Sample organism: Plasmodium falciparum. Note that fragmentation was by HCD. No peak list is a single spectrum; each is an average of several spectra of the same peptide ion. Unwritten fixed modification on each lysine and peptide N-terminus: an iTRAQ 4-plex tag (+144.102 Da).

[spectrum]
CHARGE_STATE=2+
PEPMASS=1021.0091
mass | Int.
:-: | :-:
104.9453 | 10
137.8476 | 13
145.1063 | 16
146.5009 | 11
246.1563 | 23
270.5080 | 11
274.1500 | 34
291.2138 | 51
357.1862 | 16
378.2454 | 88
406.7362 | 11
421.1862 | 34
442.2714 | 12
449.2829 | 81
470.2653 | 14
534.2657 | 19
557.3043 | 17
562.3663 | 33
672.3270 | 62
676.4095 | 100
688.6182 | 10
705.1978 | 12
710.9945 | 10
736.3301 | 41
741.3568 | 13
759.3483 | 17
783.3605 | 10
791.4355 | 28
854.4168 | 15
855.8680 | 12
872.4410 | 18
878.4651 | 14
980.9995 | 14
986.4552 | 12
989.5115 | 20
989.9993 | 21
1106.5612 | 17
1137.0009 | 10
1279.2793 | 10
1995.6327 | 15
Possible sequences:
  EM(+15.99)LSDSLNNSNNIASK | confident, 99%
Elemental formula: C77[13C]6H141N23[15N]2O32S
Monoisotopic mass: 2040.0037 Da
Explained intensity: 66%
Bond coverage: 9 of 15
Order not shown by the fragments: S4-D5, S6-N11
Peak assignments: cleaved tag 145.11; a1 246.16; b1 274.15; y1 291.21; b2-CH4SO 357.19; y2 378.25; b2 421.19; y3 449.28; b3-CH4SO 470.27; b3 534.27; b4-CH4SO 557.30; y4 562.37; b5-CH4SO 672.33; y5 676.41; b5 736.33; b7-CH4SO 872.44